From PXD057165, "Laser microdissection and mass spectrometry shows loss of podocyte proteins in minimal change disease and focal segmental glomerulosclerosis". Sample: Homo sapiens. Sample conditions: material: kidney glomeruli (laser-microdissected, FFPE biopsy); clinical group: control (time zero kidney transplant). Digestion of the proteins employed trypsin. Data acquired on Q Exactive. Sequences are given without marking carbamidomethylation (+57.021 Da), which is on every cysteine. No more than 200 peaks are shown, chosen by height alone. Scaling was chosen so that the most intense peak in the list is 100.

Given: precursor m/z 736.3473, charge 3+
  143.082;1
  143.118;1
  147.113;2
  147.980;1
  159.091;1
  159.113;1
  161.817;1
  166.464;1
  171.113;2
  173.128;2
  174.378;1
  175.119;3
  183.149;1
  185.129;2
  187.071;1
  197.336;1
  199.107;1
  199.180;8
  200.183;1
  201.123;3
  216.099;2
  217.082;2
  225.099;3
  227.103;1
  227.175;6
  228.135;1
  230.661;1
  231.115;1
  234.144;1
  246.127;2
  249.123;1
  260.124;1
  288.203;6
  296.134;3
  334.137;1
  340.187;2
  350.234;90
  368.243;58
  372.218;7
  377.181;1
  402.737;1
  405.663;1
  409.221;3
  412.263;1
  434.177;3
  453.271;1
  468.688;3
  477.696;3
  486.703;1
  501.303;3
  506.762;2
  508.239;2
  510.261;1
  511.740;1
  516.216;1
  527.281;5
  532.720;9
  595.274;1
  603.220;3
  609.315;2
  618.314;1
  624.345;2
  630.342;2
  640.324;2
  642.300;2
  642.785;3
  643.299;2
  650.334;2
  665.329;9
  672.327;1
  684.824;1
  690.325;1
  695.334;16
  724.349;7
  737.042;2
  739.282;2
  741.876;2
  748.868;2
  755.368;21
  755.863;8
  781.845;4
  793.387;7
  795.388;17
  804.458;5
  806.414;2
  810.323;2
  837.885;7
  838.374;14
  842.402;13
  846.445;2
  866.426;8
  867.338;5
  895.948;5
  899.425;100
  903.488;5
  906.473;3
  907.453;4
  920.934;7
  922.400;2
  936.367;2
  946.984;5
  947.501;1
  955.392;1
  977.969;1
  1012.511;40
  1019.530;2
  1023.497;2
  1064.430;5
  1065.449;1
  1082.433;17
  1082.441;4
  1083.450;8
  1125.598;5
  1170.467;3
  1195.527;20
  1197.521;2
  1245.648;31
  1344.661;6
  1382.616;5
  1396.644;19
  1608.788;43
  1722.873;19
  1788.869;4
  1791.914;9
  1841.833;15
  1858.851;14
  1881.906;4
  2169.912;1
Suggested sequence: VHEEEDAGSQLIGFYDEIR
Match confidence: 99%
Other possibilities: none close
Modifications: none
Molecular formula: C96H143N25O35
Monoisotopic mass: 2206.0178 Da
Precursor error: +1.0 ppm
Intensity explained: 32%
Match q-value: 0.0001
From protein: Inter-alpha-trypsin inhibitor heavy chain H5 (ITIH5, Q86UX2)
Position in protein: 461-479
Organism: Homo sapiens
Measured neutral mass: 2206.020 Da
Order not fixed by the main ion series: V1-E3, E4-D6, D16-E17
Peak labels:
y1 175.119
AGS internal 216.099
y2 288.203
b7^2 405.663
b8^2 434.177
b9-H2O^2 468.688
b9^2 477.696
y8^2 506.762
b10-H2O^2 532.720
y10-H2O^2 618.314
y5 695.334
b6 739.282
b7 810.323
b15^2 838.374
y6 842.402
b8 867.338
y7 899.425
b9-H2O 936.367
y8 1012.511
b10-H2O 1064.430
b10 1082.441
y9 1125.598
b11 1195.527
y16 1841.833